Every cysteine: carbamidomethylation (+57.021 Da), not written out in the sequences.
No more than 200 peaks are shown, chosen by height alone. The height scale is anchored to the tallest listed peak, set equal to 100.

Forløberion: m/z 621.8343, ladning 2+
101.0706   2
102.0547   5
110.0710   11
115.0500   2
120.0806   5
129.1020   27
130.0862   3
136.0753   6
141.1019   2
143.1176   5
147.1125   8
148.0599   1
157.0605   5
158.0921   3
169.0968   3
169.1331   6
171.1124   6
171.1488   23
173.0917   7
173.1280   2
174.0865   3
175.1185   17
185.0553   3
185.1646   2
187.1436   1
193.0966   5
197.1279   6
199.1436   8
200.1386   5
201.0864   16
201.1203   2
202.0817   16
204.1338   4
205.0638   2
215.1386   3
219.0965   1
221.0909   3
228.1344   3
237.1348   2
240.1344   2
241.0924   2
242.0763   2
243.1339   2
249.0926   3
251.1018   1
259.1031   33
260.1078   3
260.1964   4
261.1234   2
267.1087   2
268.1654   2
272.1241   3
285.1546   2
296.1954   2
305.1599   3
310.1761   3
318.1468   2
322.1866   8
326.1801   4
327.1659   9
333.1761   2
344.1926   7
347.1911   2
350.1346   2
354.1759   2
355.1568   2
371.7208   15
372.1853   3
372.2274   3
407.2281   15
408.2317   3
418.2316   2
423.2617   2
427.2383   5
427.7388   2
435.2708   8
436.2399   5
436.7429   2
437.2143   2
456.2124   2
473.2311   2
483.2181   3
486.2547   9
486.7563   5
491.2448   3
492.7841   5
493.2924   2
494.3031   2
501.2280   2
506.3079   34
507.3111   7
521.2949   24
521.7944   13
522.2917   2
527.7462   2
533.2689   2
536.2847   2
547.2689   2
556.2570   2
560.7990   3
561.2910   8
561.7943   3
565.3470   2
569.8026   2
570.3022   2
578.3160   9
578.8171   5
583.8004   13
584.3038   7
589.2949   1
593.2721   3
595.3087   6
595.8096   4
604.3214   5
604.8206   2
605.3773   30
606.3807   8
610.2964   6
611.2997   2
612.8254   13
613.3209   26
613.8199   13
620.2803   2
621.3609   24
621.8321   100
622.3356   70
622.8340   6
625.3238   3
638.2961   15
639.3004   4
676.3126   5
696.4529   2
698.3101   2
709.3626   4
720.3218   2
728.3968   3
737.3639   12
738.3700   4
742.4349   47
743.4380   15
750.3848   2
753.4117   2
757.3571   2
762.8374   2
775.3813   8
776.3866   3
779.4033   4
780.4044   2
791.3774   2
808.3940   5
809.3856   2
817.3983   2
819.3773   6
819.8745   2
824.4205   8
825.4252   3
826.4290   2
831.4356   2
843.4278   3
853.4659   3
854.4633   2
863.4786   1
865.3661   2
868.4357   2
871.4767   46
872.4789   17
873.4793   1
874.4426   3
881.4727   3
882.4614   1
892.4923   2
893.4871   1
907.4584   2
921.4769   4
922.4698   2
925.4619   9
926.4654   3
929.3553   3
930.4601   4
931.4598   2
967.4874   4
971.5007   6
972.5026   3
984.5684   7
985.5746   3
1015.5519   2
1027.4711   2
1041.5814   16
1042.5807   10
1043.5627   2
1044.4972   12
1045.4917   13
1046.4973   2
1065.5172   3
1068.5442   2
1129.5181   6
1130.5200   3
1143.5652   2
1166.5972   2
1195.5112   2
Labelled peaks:
* 175.1185 = y1 +R
* 322.1866 = y2 +F
* 435.2708 = y3 +L
* 506.3079 = y4 +A
* 605.3773 = y5 +V
* 742.4349 = y6 +H
* 371.7208 = y6++
* 871.4767 = y7 +E
* 436.2399 = y7++
* 984.5684 = y8 +L
* 492.7841 = y8++
* 1041.5814 = y9 +G
* 521.2949 = y9++
* 578.3160 = y10++ +N
* 202.0817 = b2 +SN
* 259.1031 = b3 +G
* 372.1853 = b4 +L
* 501.2280 = b5 +E
* 808.3940 = b8 +HVA
* 921.4769 = b9 +L
* 1068.5442 = b10 +F
* 158.0921 = y1-NH3
* 305.1599 = y2-NH3
* 853.4659 = y7-H2O
* 427.2383 = y7-H2O++
* 569.8026 = y10-NH3++
* 185.0553 = b2-NH3
* 241.0924 = b3-H2O
* 242.0763 = b3-NH3
* 354.1759 = b4-H2O
* 355.1568 = b4-NH3
* 483.2181 = b5-H2O
* 174.0865 = a2
* 344.1926 = a4
* 473.2311 = a5
* 893.4871 = a9
* 612.8254 = parent-H2O++
* 613.3209 = parent-NH3++
* 621.8321 = parent++
* 143.1176 = int. GL-CO
* 171.1124 = int. GL
* 215.1386 = int. LE-CO
* 237.1348 = int. HV
* 243.1339 = int. LE
* 267.1087 = int. EH
* 285.1546 = int. NGL
* 437.2143 = int. GLEH
* 102.0547 = imm. E
* 110.0710 = imm. H
* 120.0806 = imm. F
* 260.1078 = b3 isotope
* 427.7388 = y7-H2O++ isotope
* 436.7429 = y7++ isotope
* 507.3111 = y4 isotope
* 521.7944 = y9++ isotope
* 522.2917 = y9++ 2nd isotope
* 570.3022 = y10-NH3++ isotope
* 578.8171 = y10++ isotope
* 606.3807 = y5 isotope
* 613.8199 = parent-NH3++ isotope
* 622.3356 = parent++ isotope
* 622.8340 = parent++ 2nd isotope
* 743.4380 = y6 isotope
* 854.4633 = y7-H2O isotope
* 872.4789 = y7 isotope
* 873.4793 = y7 2nd isotope
* 985.5746 = y8 isotope
* 1042.5807 = y9 isotope
Putative peptide: SNGLEHVALFR (high)
Chemical formula: C55H87N17O16
Calculated monoisotopic mass: 1241.6517 Da
Error: +1.9 ppm
Intensity explained: 57%
Source protein: Riboflavin biosynthesis protein RibBA (ribBA, A0A6N2X9U1)
Protein's organism: Bacteroides intestinalis
Precursor neutral mass: 1241.654 Da
Likely co-fragmented peptide: KATEAAAPAETPVAEAPVVEEAKAE [z=4] - y1 148.0599, b2 200.1386, y2 219.0965, y3 347.1911, y4 418.2316, y5 547.2689, y6 676.3126, y7 775.3813, y9 971.5007

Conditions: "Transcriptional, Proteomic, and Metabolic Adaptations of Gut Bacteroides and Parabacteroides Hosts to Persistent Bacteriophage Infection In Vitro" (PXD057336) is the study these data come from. Proteolysis was carried out with trypsin. Recorded with HCD fragmentation (instrument: Orbitrap Exploris 480).